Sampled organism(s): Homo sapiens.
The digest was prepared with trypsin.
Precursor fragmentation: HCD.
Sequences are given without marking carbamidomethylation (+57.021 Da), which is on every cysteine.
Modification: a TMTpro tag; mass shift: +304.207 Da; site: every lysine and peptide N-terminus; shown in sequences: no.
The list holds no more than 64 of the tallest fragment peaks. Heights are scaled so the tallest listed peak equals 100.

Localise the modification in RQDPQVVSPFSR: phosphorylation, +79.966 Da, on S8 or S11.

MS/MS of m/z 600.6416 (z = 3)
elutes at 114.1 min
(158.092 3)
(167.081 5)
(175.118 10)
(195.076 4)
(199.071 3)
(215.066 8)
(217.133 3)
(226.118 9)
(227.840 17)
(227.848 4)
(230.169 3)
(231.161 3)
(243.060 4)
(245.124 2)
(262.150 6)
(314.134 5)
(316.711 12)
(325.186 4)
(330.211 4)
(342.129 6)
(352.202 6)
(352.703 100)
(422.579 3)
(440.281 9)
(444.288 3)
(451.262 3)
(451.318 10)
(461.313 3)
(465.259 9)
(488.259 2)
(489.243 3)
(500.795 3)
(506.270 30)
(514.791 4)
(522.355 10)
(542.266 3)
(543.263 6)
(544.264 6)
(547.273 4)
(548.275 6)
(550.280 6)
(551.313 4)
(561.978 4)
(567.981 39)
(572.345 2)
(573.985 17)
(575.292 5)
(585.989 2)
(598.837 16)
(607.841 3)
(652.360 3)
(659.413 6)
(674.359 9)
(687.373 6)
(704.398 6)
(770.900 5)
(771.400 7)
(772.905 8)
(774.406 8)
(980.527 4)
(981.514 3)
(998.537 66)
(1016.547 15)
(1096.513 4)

The modification is placed on S8, which gives RQDPQVVS(ph)PFSR. On the basis of y2 at 262.150 and y4 at 506.270, the site that fits is S8, not S11.

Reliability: 0.99
Peaks accounted for: 175.118 (y1), 262.150 (y2), 506.270 (y4), 1096.513 (y9), 461.313 (b1), 231.161 (b1(2+)), 704.398 (b3), 352.703 (b3(2+)), 465.259 (b5(2+)), 514.791 (b6(2+)), 158.092 (y1-17), 245.124 (y2-17), 488.259 (y4-18), 489.243 (y4-17), 575.292 (y5-98), 674.359 (y6-98), 998.537 (y9-98), 572.345 (b2-17), 687.373 (b3-17), 598.837 (b8-98(2+)), 567.981 (parent-98(3+)), 226.118 (int. PQ), 325.186 (int. PQV)